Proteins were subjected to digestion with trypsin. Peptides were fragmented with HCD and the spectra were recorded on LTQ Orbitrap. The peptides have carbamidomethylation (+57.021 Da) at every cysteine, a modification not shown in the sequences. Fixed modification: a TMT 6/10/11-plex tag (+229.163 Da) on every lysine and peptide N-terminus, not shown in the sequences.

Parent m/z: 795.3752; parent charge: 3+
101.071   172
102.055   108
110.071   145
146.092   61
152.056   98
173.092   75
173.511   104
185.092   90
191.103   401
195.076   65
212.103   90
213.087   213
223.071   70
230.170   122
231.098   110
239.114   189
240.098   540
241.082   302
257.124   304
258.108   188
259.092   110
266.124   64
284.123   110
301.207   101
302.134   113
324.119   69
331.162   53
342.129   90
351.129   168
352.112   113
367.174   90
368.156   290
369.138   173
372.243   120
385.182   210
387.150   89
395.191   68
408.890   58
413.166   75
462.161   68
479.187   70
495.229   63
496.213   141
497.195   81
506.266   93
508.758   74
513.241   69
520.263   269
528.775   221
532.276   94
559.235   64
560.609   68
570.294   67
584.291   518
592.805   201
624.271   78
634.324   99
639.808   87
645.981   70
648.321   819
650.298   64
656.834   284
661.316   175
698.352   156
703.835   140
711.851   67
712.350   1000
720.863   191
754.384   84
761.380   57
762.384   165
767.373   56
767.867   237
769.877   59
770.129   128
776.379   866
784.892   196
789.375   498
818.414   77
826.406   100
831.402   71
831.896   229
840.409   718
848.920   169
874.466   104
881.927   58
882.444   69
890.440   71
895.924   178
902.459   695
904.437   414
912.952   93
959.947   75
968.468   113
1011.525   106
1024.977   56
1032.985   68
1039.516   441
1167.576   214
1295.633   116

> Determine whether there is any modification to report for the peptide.
None to report.

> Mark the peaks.
* 191.103 = y2 +TA
* 301.207 = b1 +A
* 372.243 = b2 +A
* 532.276 = b3 +C
* 661.316 = b4 +E
* 789.375 = b5 +Q
* 902.459 = b6 +L
* 1039.516 = b7 +H
* 520.263 = b7++
* 1167.576 = b8 +Q
* 584.291 = b8++
* 1295.633 = b9 +Q
* 648.321 = b9++
* 712.350 = b10++ +Q
* 776.379 = b11++ +Q
* 840.409 = b12++ +Q
* 904.437 = b13++ +Q
* 968.468 = b14++ +Q
* 1032.985 = b15++ +E
* 173.092 = y2-H2O
* 302.134 = y3-H2O
* 559.235 = y5-H2O
* 639.808 = b9-NH3++
* 703.835 = b10-NH3++
* 767.373 = b11-H2O++
* 767.867 = b11-NH3++
* 831.402 = b12-H2O++
* 831.896 = b12-NH3++
* 895.924 = b13-NH3++
* 959.947 = b14-NH3++
* 761.380 = a5
* 874.466 = a6
* 1011.525 = a7
* 213.087 = int ET-H2O
* 231.098 = int ET
* 240.098 = int EQ-H2O
* 241.082 = int EE-H2O
* 257.124 = int QQ
* 258.108 = int EQ
* 259.092 = int EE
* 266.124 = int HQ
* 369.138 = int QEE-H2O
* 385.182 = int QQQ
* 387.150 = int QEE
* 513.241 = int QQQQ
* 101.071 = imm. Q
* 102.055 = imm. E
* 110.071 = imm. H
* 230.170 = whole tag

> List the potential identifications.
AACEQLHQQQQQQQEETA (0.99)

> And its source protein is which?
Transcriptional activator protein Pur-alpha (PURA, Q00577), residues 290 to 307.